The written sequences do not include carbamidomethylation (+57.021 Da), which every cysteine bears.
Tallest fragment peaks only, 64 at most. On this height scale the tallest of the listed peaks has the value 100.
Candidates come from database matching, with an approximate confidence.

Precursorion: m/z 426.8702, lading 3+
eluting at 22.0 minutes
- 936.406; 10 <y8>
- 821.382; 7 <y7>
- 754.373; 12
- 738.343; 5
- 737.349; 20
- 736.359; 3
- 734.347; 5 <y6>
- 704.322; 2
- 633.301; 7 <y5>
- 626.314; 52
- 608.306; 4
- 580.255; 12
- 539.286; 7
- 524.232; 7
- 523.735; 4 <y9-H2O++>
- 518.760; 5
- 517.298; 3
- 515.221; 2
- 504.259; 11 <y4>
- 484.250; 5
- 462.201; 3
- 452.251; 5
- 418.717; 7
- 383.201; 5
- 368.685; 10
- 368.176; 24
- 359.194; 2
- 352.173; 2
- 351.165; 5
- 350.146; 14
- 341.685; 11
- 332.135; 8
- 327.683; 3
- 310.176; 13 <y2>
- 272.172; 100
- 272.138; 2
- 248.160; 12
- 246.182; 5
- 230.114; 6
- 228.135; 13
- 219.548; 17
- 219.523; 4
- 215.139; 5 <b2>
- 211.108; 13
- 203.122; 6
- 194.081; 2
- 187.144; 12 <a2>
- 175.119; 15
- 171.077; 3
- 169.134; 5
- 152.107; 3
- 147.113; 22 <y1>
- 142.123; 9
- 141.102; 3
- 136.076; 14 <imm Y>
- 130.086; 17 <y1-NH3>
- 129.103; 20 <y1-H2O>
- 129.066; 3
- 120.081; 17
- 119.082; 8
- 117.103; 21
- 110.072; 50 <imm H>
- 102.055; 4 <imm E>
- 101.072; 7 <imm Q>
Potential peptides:
* LTQDSTEGHYK | almost certain
Molecular formula: C54H83N15O21; Monoisotopic mass: 1277.5888 Da; Mass error: -0.0 ppm; Bond coverage: 8 of 10; Protein match: LD25575p (P58IPK, Q9VHA8); Residues: 220-230; Taxon: Drosophila melanogaster; Stretches of unproven order: L1-T2, G8-H9
Probable co-eluting peptide: VQSSGFTK (2+, m/z 427.22): b2 228.135, y2 248.160, y4 452.251, y5 539.286, y6 626.314, y7 754.373

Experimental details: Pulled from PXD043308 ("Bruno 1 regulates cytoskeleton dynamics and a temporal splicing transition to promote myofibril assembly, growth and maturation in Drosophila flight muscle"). Species: Drosophila melanogaster. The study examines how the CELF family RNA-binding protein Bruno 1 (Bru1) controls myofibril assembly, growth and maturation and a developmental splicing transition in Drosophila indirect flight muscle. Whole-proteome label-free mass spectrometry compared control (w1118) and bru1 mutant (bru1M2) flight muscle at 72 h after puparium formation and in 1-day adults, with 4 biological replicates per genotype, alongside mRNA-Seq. Experimental condition: material: flight muscle. Digest: trypsin. Acquisition details: instrument Q Exactive HF, fragmentation HCD.